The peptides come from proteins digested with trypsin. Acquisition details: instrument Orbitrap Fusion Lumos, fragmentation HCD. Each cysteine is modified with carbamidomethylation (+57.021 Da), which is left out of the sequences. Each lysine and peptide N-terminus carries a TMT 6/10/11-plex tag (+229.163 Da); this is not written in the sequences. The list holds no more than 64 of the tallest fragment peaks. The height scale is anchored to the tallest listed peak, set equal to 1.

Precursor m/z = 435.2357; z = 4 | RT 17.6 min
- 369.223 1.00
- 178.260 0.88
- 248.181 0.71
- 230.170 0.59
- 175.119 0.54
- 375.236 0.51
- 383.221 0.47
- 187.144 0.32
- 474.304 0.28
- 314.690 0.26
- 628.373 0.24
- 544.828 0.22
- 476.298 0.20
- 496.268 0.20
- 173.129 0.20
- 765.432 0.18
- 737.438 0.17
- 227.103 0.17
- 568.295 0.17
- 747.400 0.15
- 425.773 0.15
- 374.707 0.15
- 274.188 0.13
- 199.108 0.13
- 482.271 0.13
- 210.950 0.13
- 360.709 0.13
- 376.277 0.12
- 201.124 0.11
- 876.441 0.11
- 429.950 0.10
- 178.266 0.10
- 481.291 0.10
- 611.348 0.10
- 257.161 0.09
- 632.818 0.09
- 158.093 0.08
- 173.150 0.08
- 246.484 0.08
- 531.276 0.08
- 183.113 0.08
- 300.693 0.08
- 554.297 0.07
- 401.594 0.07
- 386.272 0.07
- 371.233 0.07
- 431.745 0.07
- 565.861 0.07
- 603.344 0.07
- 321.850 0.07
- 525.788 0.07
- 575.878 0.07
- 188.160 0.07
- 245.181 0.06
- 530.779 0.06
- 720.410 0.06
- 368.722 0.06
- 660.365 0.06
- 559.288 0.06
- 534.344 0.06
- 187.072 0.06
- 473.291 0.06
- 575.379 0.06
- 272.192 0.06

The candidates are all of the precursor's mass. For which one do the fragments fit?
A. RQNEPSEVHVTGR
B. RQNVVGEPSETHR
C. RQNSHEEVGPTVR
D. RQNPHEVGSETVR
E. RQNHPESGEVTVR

RQNHPESGEVTVR (E).

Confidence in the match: very high, 99%
Marked peaks:
158.093	y1-NH3
175.119	y1
230.170	whole tag
257.161	y2-NH3
274.188	y2
314.690	b3^2+
374.707	b4-NH3^2+
375.236	y3
383.221	b4^2+
386.272	b1
431.745	b5^2+
474.304	y4
496.268	b6^2+
530.779	b7-H2O^2+
531.276	b7-NH3^2+
559.288	b8-H2O^2+
568.295	b8^2+
603.344	y5
611.348	b3-NH3
628.373	b3
632.818	b9^2+
660.365	y6
737.438	a4
747.400	y7
765.432	b4
876.441	y8